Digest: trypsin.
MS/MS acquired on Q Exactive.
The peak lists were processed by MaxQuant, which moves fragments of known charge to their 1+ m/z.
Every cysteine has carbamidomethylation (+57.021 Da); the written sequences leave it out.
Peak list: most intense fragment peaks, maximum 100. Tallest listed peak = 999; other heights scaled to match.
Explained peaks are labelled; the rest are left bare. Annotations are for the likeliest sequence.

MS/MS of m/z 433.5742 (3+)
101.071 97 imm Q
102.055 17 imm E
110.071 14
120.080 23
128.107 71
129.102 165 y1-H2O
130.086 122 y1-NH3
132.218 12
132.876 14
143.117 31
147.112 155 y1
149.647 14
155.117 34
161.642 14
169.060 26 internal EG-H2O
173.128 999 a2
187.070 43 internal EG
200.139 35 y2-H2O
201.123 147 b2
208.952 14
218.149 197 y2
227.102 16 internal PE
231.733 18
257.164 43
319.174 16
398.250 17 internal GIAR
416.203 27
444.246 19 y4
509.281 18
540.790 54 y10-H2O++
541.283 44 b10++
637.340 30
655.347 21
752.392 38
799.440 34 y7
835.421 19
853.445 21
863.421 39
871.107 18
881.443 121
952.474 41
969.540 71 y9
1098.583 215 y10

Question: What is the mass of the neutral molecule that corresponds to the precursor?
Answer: 1297.701 Da, where the mass equals 3 times (m/z − 1.00728).

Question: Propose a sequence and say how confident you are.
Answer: TVEGIARQPEAK
Est. probability: 99%